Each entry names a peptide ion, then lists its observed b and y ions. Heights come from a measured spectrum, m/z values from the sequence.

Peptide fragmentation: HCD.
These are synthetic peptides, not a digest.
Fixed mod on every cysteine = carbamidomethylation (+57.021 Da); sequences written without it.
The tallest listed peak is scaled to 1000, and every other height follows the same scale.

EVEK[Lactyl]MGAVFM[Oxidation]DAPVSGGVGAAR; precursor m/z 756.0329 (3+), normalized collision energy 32
'175.119' '1000' [y1+]; '229.118' '379' [b2+]; '374.215' '155' [y4+]; '409.192' '218' [b7++]; '435.743' '287' [y10++];
'458.726' '47' [b8++]; '587.326' '85' [y7+]; '663.291' '140' [b11++]; '674.358' '474' [y8+]; '675.827' '134' [y14++];
'689.317' '15' [b5+]; '773.426' '169' [y9+]; '817.376' '227' [b7+]; '870.479' '799' [y10+]; '916.444' '321' [b8+];
'941.516' '284' [y11+]; '1046.490' '179' [b21++]; '1056.543' '208' [y12+]; '1063.513' '173' [b9+]; '1325.575' '463' [b11+]

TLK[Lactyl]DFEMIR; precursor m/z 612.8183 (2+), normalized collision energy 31
'175.119' '618' [y1+]; '215.139' '867' [b2+]; '288.203' '116' [y2+]; '403.700' '25' [b6++]; '415.255' '286' [b3+];
'419.243' '132' [y3+]; '505.752' '55' [y7++]; '548.286' '195' [y4+]; '562.294' '134' [y8++]; '677.350' '33' [b5+];
'695.354' '354' [y5+]; '810.381' '840' [y6+]; '1010.498' '1000' [y7+]; '1050.518' '30' [b8+]; '1123.582' '33' [y8+]

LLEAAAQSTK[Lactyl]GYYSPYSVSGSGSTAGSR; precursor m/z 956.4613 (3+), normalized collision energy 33
'175.119' '72' [y1+]; '227.175' '153' [b2+]; '319.172' '66' [y3+]; '356.218' '63' [b3+]; '390.210' '57' [y4+];
'427.255' '61' [b4+]; '491.257' '74' [y5+]; '498.292' '83' [b5+]; '569.329' '86' [b6+]; '578.289' '73' [y6+];
'635.311' '175' [y7+]; '656.810' '140' [y14++]; '697.388' '74' [b7+]; '722.343' '93' [y8+]; '779.364' '584' [y9+];
'784.420' '52' [b8+]; '866.396' '1000' [y10+]; '965.465' '245' [y11+]; '1052.497' '429' [y12+]; '1085.584' '41' [b10+];
'1142.605' '39' [b11+]; '1215.560' '140' [y13+]; '1305.668' '59' [b12+]; '1312.613' '586' [y14+]; '1399.645' '186' [y15+];
'1562.708' '81' [y16+]

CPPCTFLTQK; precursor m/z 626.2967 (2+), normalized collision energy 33
'147.113' '406' [y1+]; '258.091' '169' [b2+]; '275.171' '127' [y2+]; '376.219' '221' [y3+]; '497.755' '273' [y8++];
'546.281' '515' [y9++]; '737.419' '235' [y6+]; '897.450' '152' [y7+]; '994.503' '1000' [y8+]

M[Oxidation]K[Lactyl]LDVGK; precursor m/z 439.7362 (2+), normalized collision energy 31
'147.113' '486' [y1+]; '204.134' '895' [y2+]; '303.203' '1000' [y3+]; '348.159' '366' [b2+]; '418.230' '584' [y4+];
'461.243' '165' [b3+]; '531.314' '884' [y5+]; '576.270' '261' [b4+]; '675.338' '45' [b5+]

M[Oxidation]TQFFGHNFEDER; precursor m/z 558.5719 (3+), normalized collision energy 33
'175.119' '500' [y1+]; '249.090' '124' [b2+]; '304.162' '1000' [y2+]; '348.153' '31' [y5++]; '377.149' '53' [b3+];
'419.188' '129' [y3+]; '473.704' '223' [y7++]; '502.215' '201' [y8++]; '548.231' '106' [y4+]; '575.749' '193' [y9++];
'649.283' '238' [y10++]; '695.299' '252' [y5+]; '713.313' '30' [y11++]; '809.342' '481' [y6+]; '946.401' '81' [y7+];
'1003.423' '239' [y8+]; '1150.491' '149' [y9+]; '1297.560' '37' [y10+]

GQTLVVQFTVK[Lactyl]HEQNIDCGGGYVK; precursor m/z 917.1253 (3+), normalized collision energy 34
'147.113' '279' [y1+]; '186.087' '999' [b2+]; '246.181' '304' [y2+]; '287.135' '1000' [b3+]; '400.219' '230' [b4+];
'409.245' '154' [y3+]; '466.266' '205' [y4+]; '499.287' '195' [b5+]; '523.287' '119' [y5+]; '580.309' '207' [y6+];
'738.830' '45' [y13++]; '1302.132' '183' [b23++]

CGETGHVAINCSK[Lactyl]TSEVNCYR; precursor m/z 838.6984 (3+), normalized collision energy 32
'175.119' '1000' [y1+]; '218.059' '34' [b2+]; '338.182' '618' [y2+]; '347.102' '8' [b3+]; '448.150' '18' [b4+];
'505.171' '140' [b5+]; '795.338' '121' [y12++]; '812.336' '27' [b8+]; '840.367' '38' [y6+]; '851.880' '77' [y13++];
'887.398' '181' [y14++]; '927.399' '54' [y7+]; '1039.463' '65' [b10+]; '1084.497' '32' [y18++]; '1177.529' '27' [y20++];
'1286.525' '38' [b12+]; '1589.668' '176' [y12+]; '1702.752' '12' [y13+]; '1872.858' '16' [y15+]

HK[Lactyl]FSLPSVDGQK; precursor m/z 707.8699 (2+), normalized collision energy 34
'147.113' '208' [y1+]; '275.171' '43' [y2+]; '332.193' '289' [y3+]; '338.182' '826' [b2+]; '435.229' '66' [b7++];
'447.220' '1000' [y4+]; '485.251' '108' [b3+]; '546.288' '58' [y5+]; '572.283' '82' [b4+]; '633.320' '49' [y6+];
'685.367' '196' [b5+]; '730.373' '637' [y7+]; '843.457' '79' [y8+]; '869.452' '34' [b7+]; '930.489' '154' [y9+];
'968.520' '19' [b8+]; '1077.557' '404' [y10+]; '1083.547' '45' [b9+]; '1268.627' '34' [b11+]; '1277.674' '127' [y11+]

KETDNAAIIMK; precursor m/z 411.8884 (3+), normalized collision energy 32
'147.113' '1000' [y1+]; '180.100' '26' [b3++]; '252.664' '107' [y4++]; '258.145' '155' [b2+]; '278.153' '776' [y2+];
'294.635' '77' [b5++]; '359.193' '102' [b3+]; '391.237' '575' [y3+]; '422.214' '57' [b8++]; '474.219' '259' [b4+];
'504.321' '842' [y4+]; '544.276' '51' [b10++]; '575.359' '489' [y5+]; '588.262' '494' [b5+]; '646.396' '89' [y6+];
'659.299' '398' [b6+]; '730.337' '222' [b7+]; '843.421' '21' [b8+]

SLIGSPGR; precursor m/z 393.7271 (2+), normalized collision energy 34
'175.119' '440' [y1+]; '201.123' '299' [b2+]; '232.140' '32' [y2+]; '237.127' '51' [y5++]; '314.207' '30' [b3+];
'329.193' '166' [y3+]; '371.229' '46' [b4+]; '416.225' '127' [y4+]; '473.247' '1000' [y5+]; '586.331' '806' [y6+]

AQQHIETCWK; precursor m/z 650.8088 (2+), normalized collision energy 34
'147.113' '384' [y1+]; '200.103' '674' [b2+]; '328.162' '224' [b3+]; '333.192' '548' [y2+]; '404.701' '28' [b7++];
'465.220' '517' [b4+]; '487.232' '358' [y7++]; '493.223' '305' [y3+]; '551.261' '93' [y8++]; '578.305' '356' [b5+];
'594.270' '562' [y4+]; '707.347' '277' [b6+]; '723.313' '854' [y5+]; '808.395' '139' [b7+]; '836.397' '1000' [y6+];
'968.425' '224' [b8+]; '973.456' '991' [y7+]; '1101.515' '321' [y8+]